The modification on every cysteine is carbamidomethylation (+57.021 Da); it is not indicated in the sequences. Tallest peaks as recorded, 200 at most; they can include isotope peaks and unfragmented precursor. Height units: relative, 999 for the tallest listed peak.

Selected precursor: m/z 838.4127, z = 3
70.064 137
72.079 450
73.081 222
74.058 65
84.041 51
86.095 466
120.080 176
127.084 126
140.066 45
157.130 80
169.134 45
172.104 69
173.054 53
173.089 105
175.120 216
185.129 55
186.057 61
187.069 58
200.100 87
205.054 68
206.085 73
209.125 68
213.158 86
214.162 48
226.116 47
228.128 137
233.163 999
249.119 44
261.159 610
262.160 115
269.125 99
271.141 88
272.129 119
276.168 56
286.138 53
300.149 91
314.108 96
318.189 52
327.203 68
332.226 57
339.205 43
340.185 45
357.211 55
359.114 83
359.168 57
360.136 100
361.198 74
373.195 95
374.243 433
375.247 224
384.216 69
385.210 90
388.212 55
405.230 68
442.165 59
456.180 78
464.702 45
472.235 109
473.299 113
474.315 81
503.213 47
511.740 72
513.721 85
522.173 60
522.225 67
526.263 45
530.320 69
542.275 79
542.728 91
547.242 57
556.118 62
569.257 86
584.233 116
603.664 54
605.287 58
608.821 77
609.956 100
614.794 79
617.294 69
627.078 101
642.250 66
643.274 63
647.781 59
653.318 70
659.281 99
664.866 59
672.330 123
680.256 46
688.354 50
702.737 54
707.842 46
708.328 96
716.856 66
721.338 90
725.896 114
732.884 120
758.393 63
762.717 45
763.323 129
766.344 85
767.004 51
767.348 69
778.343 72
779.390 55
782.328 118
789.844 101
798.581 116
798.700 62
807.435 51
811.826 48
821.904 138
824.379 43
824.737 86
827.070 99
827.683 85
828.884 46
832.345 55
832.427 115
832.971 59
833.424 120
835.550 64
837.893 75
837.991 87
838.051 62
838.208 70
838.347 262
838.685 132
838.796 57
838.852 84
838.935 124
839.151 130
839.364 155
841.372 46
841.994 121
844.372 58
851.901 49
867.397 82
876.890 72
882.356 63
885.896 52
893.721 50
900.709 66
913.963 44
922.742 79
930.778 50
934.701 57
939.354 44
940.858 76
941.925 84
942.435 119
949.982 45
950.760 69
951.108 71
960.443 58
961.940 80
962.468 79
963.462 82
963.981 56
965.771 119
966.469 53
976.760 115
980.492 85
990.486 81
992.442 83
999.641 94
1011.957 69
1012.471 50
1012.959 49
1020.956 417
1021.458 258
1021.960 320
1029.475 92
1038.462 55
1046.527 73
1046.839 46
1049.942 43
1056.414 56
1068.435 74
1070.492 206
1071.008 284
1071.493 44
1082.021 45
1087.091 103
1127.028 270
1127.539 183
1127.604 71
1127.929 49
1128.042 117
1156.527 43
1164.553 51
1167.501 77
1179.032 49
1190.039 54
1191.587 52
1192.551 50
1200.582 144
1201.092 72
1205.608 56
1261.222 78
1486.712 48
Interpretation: IFLVGTLTEKEDVGEDNEYWR
Conf.: high
Not ruled out: none close
Modified residues: none; Error: +1.6 ppm; Matched intensity: 32%; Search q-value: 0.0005; Protein match: DNA-binding protein (HFX_0278, I3R1A7); Residues: 50-70; Species: Haloferax mediterranei; Order taken from the database: I1-F2, L7-D12, G14-Y19
Ions assigned: 175.120 is y1, 361.198 is y2, 1068.435 is y8, 1167.501 is y9, 941.925 is y15 2+, 992.442 is y16 2+, 1020.956 is y17 2+, 1070.492 is y18 2+, 1127.028 is y19 2+, 261.159 is b2, 374.243 is b3, 1011.957 is y17-H2O 2+, 233.163 is a2, 286.138 is int VGE, 472.235 is int KEDV, 72.079 is immonium V, 86.095 is immonium L/I, 120.080 is immonium F, 262.160 is b2 iso1, 375.247 is b3 iso1, 942.435 is y15 2+ iso1, 1021.458 is y17 2+ iso1, 1021.960 is y17 2+ iso2, 1127.539 is y19 2+ iso1, 1128.042 is y19 2+ iso2

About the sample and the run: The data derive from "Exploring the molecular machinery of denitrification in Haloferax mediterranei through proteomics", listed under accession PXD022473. The sample material stems from Haloferax mediterranei ATCC 33500. Cleaved with trypsin. These are CID spectra.